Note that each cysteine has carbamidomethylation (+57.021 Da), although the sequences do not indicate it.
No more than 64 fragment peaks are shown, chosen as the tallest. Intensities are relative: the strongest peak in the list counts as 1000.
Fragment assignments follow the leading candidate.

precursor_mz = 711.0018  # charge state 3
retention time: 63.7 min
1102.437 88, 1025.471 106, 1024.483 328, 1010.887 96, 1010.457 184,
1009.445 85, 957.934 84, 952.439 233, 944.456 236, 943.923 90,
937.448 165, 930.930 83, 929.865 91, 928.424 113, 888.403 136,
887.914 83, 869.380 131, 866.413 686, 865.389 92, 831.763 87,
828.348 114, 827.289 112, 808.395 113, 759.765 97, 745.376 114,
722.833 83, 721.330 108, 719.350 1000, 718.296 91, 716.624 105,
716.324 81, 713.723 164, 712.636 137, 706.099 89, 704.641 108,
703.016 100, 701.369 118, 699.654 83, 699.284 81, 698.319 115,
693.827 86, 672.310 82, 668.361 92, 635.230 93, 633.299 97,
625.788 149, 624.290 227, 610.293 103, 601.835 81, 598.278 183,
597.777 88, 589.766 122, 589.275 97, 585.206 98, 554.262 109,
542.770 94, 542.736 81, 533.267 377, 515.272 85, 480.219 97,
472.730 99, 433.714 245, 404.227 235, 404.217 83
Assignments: 404.227 (y3 +QTR), 533.267 (y4 +E), 719.350 (y5 +W), 866.413 (y6 +F), 433.714 (y6 2+), 937.448 (y7 +A), 1024.483 (y8 +S), 952.439 (y15 2+), 1009.445 (y16 2+ +N), 701.369 (b6), 944.456 (b8 +NE), 472.730 (b8 2+), 554.262 (b9 2+ +Y), 597.777 (b10 2+ +S), 633.299 (b11 2+ +A), 928.424 (b15 2+), 943.923 (y15-NH3 2+), 624.290 (b11-H2O 2+), 698.319 (b12-NH3 2+)
Top candidate: LNMDKVNEYSAFWEQTR
Certainty: 0.50
Competing matches: INMDKVNEYSAFWEQTR - 0.50
Observed mass: 2129.984 Da

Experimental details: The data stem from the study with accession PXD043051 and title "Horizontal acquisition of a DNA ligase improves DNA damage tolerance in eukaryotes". Species sampled: Adineta vaga. Conditions of this sample: material: whole animal soluble protein extract. enzyme=trypsin. Note that the instrument was timsTOF Pro.